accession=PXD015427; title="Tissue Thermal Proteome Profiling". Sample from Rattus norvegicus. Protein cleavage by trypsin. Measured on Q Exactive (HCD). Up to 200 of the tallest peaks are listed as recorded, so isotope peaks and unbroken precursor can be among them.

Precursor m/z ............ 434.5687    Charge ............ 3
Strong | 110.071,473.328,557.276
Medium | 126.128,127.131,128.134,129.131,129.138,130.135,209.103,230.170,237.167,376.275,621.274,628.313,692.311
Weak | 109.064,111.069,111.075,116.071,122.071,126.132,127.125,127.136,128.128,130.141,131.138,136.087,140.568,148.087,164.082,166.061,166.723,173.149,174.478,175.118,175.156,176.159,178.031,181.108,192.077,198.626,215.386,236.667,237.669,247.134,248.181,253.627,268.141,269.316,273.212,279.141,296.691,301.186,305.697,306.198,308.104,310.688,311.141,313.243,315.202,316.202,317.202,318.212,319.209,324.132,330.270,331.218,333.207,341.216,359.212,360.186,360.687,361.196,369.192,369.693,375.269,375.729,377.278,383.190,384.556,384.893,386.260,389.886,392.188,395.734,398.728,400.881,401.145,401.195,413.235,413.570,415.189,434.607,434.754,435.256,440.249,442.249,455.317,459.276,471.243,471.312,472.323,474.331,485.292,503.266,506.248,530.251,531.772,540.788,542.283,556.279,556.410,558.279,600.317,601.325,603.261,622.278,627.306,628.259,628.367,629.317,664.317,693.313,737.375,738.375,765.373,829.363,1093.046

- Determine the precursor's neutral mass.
  1300.684 Da; that is (m/z − 1.00728) times 3.

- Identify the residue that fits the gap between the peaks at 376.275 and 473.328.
  The difference is 97.053, which corresponds to proline (P), residue mass 97.053.

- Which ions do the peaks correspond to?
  {"376.275": "y1 +K(+229.16)", "473.328": "y2 +P", "237.167": "y2 2+", "305.697": "y3 2+ +H", "341.216": "y4 2+ +A", "398.728": "y5 2+ +D", "359.212": "b1 +(+229.16)-E", "506.248": "b2 +M(+15.99)", "621.274": "b3 +D", "692.311": "b4 +A", "829.363": "b5 +H", "415.189": "b5 2+", "455.317": "y2-H2O", "442.249": "b2-CH4SO", "557.276": "b3-CH4SO", "603.261": "b3-H2O", "628.313": "b4-CH4SO", "765.373": "b5-CH4SO", "331.218": "a1", "664.317": "a4", "413.235": "prec-CH4SO 3+", "181.108": "int. AH-CO", "209.103": "int. AH", "324.132": "int. DAH", "110.071": "imm(H)", "230.170": "whole tag", "126.128": "reporter ion", "126.132": "reporter ion", "127.125": "reporter ion", "127.131": "reporter ion", "127.136": "reporter ion", "128.128": "reporter ion", "128.134": "reporter ion", "129.131": "reporter ion", "129.138": "reporter ion", "130.135": "reporter ion", "130.141": "reporter ion", "131.138": "reporter ion", "111.075": "imm(H) M+1", "237.669": "y2 2+ M+1", "306.198": "y3 2+ M+1", "377.278": "y1 M+1", "413.570": "prec-CH4SO 3+ M+1", "474.331": "y2 M+1", "558.279": "b3-CH4SO M+1", "622.278": "b3 M+1", "629.317": "b4-CH4SO M+1", "693.313": "b4 M+1"}

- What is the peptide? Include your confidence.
  (+229.16)-EM(+15.99)DAHPK(+229.16)
Confidence: confident, 99%